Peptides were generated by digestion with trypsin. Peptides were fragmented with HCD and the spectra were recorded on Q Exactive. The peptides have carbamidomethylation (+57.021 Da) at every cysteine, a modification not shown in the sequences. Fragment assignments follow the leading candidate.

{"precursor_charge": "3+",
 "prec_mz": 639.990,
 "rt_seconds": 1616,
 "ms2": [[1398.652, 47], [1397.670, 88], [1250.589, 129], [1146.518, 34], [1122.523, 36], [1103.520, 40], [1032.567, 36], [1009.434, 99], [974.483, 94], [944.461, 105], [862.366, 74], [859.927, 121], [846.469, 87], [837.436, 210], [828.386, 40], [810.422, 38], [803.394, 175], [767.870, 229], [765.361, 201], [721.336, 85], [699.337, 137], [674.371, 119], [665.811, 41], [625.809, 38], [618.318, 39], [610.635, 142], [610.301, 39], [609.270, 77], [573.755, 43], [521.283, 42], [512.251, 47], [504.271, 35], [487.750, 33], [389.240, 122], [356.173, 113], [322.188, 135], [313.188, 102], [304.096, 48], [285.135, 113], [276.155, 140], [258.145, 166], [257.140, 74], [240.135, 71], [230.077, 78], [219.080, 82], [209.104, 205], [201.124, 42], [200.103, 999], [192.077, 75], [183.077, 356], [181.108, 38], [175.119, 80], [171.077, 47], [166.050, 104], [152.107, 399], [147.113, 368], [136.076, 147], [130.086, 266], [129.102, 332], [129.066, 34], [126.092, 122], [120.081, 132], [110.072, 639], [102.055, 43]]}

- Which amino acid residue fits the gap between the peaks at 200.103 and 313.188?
  The gap is 113.085, which matches leucine or isoleucine (L/I), residue mass 113.084.

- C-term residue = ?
  K, lysine.

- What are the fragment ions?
  y1 +K = 147.11; y2 +E = 276.16; y3 +L = 389.24; y4 +D = 504.27; y5 +K[Acetyl] = 674.37; y6 +Y = 837.44; y7 +H = 974.48; y7²⁺ = 487.75; y8 +E = 1103.52; y9 +F = 1250.59; y9²⁺ = 625.81; y10 +F = 1397.67; y10²⁺ = 699.34; y11²⁺ +H = 767.87; y12²⁺ +A = 803.39; y13²⁺ +I = 859.93; b2 +AQ = 200.10; b3 +I = 313.19; b5 +AH = 521.28; b8 +FFE = 944.46; b12²⁺ = 765.36; y1-H2O = 129.10; y1-NH3 = 130.09; y2-H2O = 258.15; b2-NH3 = 183.08; internal AH-CO = 181.11; internal AH = 209.10; internal HF-CO = 257.14; internal HF = 285.14; internal IAH = 322.19; internal AHF = 356.17; imm(E) = 102.06; imm(H) = 110.07; imm(F) = 120.08; imm(K(ac)-NH3) = 126.09; imm(Y) = 136.08

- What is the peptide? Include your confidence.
  #1 AQIAHFFEHYK[Acetyl]DLEK | probable

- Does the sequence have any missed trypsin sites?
  None present.

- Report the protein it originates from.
  Inorganic pyrophosphatase (ppa, P0A7B0), residues 133 to 147.